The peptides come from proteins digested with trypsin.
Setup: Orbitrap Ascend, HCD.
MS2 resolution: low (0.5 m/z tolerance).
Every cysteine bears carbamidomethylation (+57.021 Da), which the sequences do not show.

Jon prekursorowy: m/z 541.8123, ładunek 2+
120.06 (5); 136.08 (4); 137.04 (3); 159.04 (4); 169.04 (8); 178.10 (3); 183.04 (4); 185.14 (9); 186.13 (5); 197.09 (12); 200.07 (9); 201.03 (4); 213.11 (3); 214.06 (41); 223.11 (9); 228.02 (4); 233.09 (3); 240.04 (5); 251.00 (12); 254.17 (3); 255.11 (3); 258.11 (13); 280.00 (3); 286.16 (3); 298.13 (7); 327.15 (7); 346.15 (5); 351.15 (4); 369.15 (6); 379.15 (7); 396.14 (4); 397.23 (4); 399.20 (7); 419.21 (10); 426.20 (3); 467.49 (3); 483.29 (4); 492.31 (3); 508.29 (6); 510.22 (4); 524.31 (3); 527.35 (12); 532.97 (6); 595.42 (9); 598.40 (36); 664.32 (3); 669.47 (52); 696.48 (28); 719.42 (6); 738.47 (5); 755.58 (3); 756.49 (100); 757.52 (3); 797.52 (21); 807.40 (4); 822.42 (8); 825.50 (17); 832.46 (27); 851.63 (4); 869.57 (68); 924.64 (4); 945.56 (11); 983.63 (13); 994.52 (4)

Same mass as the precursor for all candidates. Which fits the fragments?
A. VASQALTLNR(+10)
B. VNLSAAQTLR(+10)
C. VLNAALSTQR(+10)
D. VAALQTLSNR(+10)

VNLSAAQTLR(+10), choice B.

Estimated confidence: high, 99%
Peaks accounted for:
185.14,y1
197.09,b2-NH3
214.06,b2
298.13,y2
327.15,b3
397.23,b4-NH3
399.20,y3
492.31,y9²⁺
510.22,y4-NH3
527.35,y4
532.97,parent-H2O²⁺
598.40,y5
669.47,y6
738.47,y7-H2O
756.49,y7
851.63,y8-H2O
869.57,y8
983.63,y9